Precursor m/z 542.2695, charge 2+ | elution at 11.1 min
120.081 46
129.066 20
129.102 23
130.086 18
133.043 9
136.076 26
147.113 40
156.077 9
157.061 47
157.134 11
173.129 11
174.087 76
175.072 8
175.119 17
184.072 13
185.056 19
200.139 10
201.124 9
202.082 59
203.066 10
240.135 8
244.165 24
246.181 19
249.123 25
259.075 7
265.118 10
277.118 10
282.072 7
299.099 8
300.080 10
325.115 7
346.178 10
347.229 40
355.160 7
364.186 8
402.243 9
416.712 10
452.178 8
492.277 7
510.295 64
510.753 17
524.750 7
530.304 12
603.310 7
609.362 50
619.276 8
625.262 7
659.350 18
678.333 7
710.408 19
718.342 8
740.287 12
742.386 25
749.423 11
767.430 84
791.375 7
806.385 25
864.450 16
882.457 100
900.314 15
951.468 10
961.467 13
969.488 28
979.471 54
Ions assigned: 147.113 is y(1) +K | 246.181 is y(2) +V | 347.229 is y(3) +T | 510.295 is y(4) +Y | 609.362 is y(5) +V | 710.408 is y(6) +T | 767.430 is y(7) +G | 882.457 is y(8) +D | 969.488 is y(9) +S | 202.082 is b(2) +NS | 129.102 is y(1)-H2O | 130.086 is y(1)-NH3 | 492.277 is y(4)-H2O | 749.423 is y(7)-H2O | 864.450 is y(8)-H2O | 184.072 is b(2)-H2O | 185.056 is b(2)-NH3 | 299.099 is b(3)-H2O | 300.080 is b(3)-NH3 | 174.087 is a(2) | 173.129 is int(TV-CO) | 175.072 is int(SD-CO) | 201.124 is int(TV) | 203.066 is int(SD) | 265.118 is int(YT) | 346.178 is int(TVY-H2O) | 364.186 is int(TVY) | 136.076 is Imm-Y
Interpretation: NSDGTVYTVK
How sure: 99%
Runners-up: none found
Theoretical neutral mass: 1082.5244 Da
Cleavages seen: 9 of 9
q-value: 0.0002
Residues whose order the peaks leave open: none
Further peaks fit a co-eluting peptide: FEM(ox)EQNLR, 2+, precursor 541.75. Ions: 175.119 is y(1) | 277.118 is b(2) | 402.243 is y(3) | 530.304 is y(4) | 659.350 is y(5) | 806.385 is y(6)

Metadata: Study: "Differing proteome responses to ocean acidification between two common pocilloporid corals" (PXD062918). Derived from Stylophora pistillata. Sample details: material: whole body tissue; treatment: seawater pCO2 ~480 ppm (control); time: 62 days; medium: seawater at 28 C; method: Q Exactive HF, label-free. Enzymatic digestion was performed using trypsin. Fragmentation: HCD.